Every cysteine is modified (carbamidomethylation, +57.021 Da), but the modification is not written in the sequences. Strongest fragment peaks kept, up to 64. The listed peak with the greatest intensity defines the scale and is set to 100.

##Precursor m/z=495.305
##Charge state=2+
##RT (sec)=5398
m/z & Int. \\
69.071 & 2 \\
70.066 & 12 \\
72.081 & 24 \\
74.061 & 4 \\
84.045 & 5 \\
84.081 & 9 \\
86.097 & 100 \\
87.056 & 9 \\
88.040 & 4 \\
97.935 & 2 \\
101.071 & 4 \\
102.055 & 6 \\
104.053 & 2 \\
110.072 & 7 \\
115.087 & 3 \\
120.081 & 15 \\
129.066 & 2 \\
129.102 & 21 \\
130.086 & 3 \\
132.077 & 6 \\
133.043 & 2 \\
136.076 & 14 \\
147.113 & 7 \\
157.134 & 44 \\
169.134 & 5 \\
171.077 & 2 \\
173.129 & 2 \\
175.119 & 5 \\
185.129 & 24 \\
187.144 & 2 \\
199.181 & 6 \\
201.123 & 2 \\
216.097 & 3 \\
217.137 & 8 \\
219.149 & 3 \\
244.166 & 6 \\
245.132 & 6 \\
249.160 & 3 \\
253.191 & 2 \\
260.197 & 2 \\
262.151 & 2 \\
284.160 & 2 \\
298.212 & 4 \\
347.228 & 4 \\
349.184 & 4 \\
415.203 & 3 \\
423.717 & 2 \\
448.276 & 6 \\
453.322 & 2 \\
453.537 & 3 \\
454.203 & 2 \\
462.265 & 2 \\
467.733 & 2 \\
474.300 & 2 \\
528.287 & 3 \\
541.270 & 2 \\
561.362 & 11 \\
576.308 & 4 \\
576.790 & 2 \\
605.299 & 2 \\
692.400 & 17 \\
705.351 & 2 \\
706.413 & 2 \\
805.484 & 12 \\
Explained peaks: 147.113 (y1 +K); 260.197 (y2 +I); 347.228 (y3 +S); 448.276 (y4 +T); 561.362 (y5 +L); 692.400 (y6 +M); 805.484 (y7 +I); 185.129 (b2 +AL); 298.212 (b3 +I); 129.102 (y1-H2O); 130.086 (y1-NH3); 157.134 (a2); 173.129 (internal-SI-CO); 201.123 (internal-SI); 217.137 (internal-IM-CO); 245.132 (internal-IM); 74.061 (imm(T)); 84.081 (imm(K-NH3)); 86.097 (imm(L/I)); 104.053 (imm(M))
Proposed peptides:
- ALIMLTSIK (very high)
Mods: none; Bond coverage: 7 of 8; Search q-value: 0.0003; Protein: Uncharacterized protein (NEMVEDRAFT_v1g238452, A7RI49); Taxon: Nematostella vectensis; Order not shown by the fragments: A1-L2

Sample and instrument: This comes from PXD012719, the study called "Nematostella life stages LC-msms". Organism(s): Nematostella vectensis. The enzyme used for digestion was trypsin. Mass spectrometer Q Exactive, fragmentation HCD.